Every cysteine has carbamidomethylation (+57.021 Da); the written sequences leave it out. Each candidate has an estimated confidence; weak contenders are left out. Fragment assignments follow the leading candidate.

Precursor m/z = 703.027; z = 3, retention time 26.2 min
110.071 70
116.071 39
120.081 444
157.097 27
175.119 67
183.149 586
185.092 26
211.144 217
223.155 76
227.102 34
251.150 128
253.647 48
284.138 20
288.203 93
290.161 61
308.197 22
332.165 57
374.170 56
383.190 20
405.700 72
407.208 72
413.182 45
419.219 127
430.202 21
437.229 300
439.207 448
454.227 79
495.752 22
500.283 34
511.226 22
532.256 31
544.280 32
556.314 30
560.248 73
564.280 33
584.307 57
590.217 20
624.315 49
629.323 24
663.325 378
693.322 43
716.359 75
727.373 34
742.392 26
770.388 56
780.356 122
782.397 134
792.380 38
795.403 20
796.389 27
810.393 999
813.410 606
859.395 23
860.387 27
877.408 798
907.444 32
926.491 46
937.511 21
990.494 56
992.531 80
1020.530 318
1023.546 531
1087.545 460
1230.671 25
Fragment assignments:
m/z 175.119: y1
m/z 288.203: y2
m/z 564.280: y4
m/z 693.322: y5
m/z 780.356: y6
m/z 877.408: y7
m/z 439.207: y7++
m/z 990.494: y8
m/z 495.752: y8++
m/z 1087.545: y9
m/z 544.280: y9++
m/z 251.150: b2
m/z 437.229: b3
m/z 663.325: b5
m/z 332.165: b5++
m/z 810.393: b6
m/z 405.700: b6++
m/z 907.444: b7
m/z 454.227: b7++
m/z 1020.530: b8
m/z 1230.671: b10
m/z 500.283: y4-CH4SO
m/z 629.323: y5-CH4SO
m/z 716.359: y6-CH4SO
m/z 813.410: y7-CH4SO
m/z 859.395: y7-H2O
m/z 860.387: y7-NH3
m/z 407.208: y7-CH4SO++
m/z 430.202: y7-H2O++
m/z 926.491: y8-CH4SO
m/z 1023.546: y9-CH4SO
m/z 419.219: b3-H2O
m/z 792.380: b6-H2O
m/z 223.155: a2
m/z 782.397: a6
m/z 992.531: a8
m/z 157.097: internal PS-CO
m/z 183.149: internal PL-CO
m/z 185.092: internal PS
m/z 211.144: internal PL
m/z 227.102: internal PE
m/z 284.138: internal WP
m/z 308.197: internal PLP
m/z 374.170: internal PEF
m/z 413.182: internal WPE
m/z 560.248: internal WPEF
m/z 584.307: internal PEFPL
m/z 110.071: immonium H
m/z 120.081: immonium F
Leading candidate: HIWPEFPLPLPSEM[Oxidation]EIR
Confidence: 0.99
Runners-up: none in contention
Modified residues: oxidation on M14; Chemical formula: C99H147N23O26S; Monoisotopic mass: 2106.0608 Da; Intensity explained: 94%; Bonds covered: 13 of 16; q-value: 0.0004; Neutral mass: 2106.059 Da

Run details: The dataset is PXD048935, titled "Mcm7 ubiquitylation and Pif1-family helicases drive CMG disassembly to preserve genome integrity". The sample was prepared from Saccharomyces cerevisiae. IgG bead immunoprecipitation from S-phase yeast extracts; SDS-PAGE on 4-12% Bis-Tris gels; each lane cut into 40 slices, trypsin digested (GeLC40); LC-MS/MS on Orbitrap Exploris 480; Scaffold analysis. The sample: strain: W303 background; material: cell extract immunoprecipitate; time: mid S-phase; extract: IgG immunoprecipitation, gel lane cut into 40 slices. The protease here was trypsin. Data acquired on Orbitrap Exploris 480.